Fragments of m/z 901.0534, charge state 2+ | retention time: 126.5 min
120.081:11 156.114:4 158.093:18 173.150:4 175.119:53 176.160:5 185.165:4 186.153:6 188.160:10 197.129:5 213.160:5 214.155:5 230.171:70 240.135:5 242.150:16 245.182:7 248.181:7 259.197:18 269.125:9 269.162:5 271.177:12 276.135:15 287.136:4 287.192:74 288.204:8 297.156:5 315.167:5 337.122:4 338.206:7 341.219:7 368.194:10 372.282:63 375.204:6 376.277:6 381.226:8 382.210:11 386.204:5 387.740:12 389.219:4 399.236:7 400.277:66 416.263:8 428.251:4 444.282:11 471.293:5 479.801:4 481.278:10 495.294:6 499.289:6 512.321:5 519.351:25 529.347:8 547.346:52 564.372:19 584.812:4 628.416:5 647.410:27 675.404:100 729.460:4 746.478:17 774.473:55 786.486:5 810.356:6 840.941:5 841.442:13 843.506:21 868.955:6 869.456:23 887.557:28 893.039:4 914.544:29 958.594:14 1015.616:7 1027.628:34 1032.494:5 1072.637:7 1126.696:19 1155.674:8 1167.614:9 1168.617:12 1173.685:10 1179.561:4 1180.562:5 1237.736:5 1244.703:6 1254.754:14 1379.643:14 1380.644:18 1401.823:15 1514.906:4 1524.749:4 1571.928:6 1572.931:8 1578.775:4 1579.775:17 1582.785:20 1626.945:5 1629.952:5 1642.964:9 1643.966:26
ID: (tmt)-GLFQVLAGGTVLQLR - almost certain
Modified residues: a TMT 6/10/11-plex tag on the N-terminus
Monoisotopic mass: 1800.0824 Da
Precursor error: +5.4 ppm
Matched intensity: 70%
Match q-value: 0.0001
From protein: Complement C1q subcomponent subunit A (C1qa, P98086)
Position in protein: 196-210
Stretches of unproven order: none
Assignments: 175.119: y1, 288.204: y2, 416.263: y3, 529.347: y4, 628.416: y5, 729.460: y6, 786.486: y7, 843.506: y8, 914.544: y9, 1027.628: y10, 1126.696: y11, 1254.754: y12, 1401.823: y13, 1514.906: y14, 287.192: b1, 400.277: b2, 547.346: b3, 675.404: b4, 774.473: b5, 887.557: b6, 958.594: b7, 1015.616: b8, 1072.637: b9, 1173.685: b10, 158.093: y1-NH3, 271.177: y2-NH3, 399.236: y3-NH3, 512.321: y4-NH3, 1237.736: y12-NH3, 1155.674: b10-H2O, 259.197: a1, 372.282: a2, 519.351: a3, 647.410: a4, 746.478: a5, 185.165: int VL-CO, 213.160: int VL, 214.155: int LQ-CO, 242.150: int LQ, 276.135: int FQ, 287.136: int AGGT, 315.167: int GGTV, 341.219: int QVL, 375.204: int FQV, 389.219: int LFQ, 120.081: immonium F, 230.171: tag ion

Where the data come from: Biological source: Mus musculus. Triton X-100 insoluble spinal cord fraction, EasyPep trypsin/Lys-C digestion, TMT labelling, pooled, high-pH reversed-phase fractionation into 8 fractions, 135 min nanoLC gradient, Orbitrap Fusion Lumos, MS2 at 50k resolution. Sample conditions: material: spinal cord, Triton X-100 insoluble fraction; extract: 0.5% Triton X-100 insoluble fraction. The proteins underwent trypsin digestion. Instrument: Orbitrap Fusion Lumos.